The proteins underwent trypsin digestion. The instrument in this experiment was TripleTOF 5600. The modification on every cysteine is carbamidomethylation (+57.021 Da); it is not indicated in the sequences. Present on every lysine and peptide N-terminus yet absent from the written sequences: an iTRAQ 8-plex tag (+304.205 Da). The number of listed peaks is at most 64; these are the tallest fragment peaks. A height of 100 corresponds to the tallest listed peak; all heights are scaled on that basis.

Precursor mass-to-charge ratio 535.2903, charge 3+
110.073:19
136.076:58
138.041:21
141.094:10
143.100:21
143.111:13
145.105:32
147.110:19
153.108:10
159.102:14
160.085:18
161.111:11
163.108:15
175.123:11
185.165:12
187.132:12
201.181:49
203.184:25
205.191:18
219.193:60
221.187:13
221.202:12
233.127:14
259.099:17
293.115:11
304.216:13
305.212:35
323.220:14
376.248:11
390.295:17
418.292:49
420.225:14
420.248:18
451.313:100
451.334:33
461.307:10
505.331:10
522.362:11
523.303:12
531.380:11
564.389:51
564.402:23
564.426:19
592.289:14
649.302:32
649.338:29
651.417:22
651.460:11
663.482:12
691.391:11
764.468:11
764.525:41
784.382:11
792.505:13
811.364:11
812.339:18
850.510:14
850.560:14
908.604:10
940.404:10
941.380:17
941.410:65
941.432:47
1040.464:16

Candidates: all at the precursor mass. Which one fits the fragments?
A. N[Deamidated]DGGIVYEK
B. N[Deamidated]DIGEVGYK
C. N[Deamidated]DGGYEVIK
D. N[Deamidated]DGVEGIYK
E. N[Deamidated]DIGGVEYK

Answer: C
Matched fragment ions of the b and y series: 4 for A, 2 for B, 9 for C, 3 for D and 2 for E.

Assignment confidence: 95%
Ion assignments:
mz,ion
451.313,y1
564.402,y2
663.482,y3
792.505,y4
420.248,b1
592.289,b3
649.302,b4
941.410,b6
1040.464,b7
136.076,immonium Y
305.212,intact tag